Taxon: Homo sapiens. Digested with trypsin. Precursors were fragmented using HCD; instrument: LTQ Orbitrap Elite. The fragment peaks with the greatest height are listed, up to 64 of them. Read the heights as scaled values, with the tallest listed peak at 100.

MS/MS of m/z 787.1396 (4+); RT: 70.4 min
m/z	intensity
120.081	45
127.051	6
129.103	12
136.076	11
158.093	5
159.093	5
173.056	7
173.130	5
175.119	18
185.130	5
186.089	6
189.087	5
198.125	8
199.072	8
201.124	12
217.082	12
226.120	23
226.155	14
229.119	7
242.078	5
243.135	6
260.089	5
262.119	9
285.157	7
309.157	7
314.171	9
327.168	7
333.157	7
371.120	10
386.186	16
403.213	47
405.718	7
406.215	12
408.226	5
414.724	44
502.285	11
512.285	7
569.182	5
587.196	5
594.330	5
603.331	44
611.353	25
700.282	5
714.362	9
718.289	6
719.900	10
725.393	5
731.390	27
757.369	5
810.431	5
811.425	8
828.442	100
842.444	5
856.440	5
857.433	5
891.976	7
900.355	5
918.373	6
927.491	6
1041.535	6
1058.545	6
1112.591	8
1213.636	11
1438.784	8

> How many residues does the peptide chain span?
The peptide is 29 residues long.

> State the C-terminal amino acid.
Arginine (R)

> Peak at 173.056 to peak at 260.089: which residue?
The distance between the peaks is 87.033, which fits the residue mass of serine (S), 87.032.

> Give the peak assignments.
imm F = 120.08, y1-NH3 = 158.09, b2 = 173.06, internal TV-CO = 173.13, y1 = 175.12, internal AL = 185.13, internal NA = 186.09, internal SE-CO = 189.09, internal PQ-CO = 198.13, internal SE-H2O = 199.07, internal TV = 201.12, internal SE = 217.08, internal PQ = 226.12, internal PK = 226.16, internal DL = 229.12, b3-H2O = 242.08, y4-NH3 2+ = 243.14, b3 = 260.09, internal FN = 262.12, internal NAV = 285.16, internal PQT-H2O = 309.16, internal LEA = 314.17, internal PQT = 327.17, internal FNA = 333.16, b4-H2O = 371.12, y3-NH3 = 386.19, y3 = 403.21, y7-H2O 2+ = 405.72, y7-NH3 2+ = 406.22, y7 2+ = 414.72, y4 = 502.29, internal PKTAN = 512.29, b6-H2O = 587.20, y5 = 603.33, internal PKTANV = 611.35, b7-H2O = 700.28, y6-NH3 = 714.36, b7 = 718.29, y13 2+ = 719.90, y6 = 731.39, y7-H2O = 810.43, y7 = 828.44, y15 2+ = 842.44, y16 2+ = 891.98, b9-H2O = 900.36, b9 = 918.37, y10 = 1112.59, y11 = 1213.64, y13 = 1438.78

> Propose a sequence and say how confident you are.
GDSETDLEALFNAVMNPKTANVPQTVPMR (99%)

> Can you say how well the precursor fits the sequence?
Error in ppm: +2.3 (calculated m/z 787.1378).

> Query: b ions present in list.
b2, b3, b7 and b9.

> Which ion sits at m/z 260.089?
m/z 260.089 = b3; the first 3 residues (GDS), charge 1+.

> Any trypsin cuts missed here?
No cut occurred after K18, so the count is 1.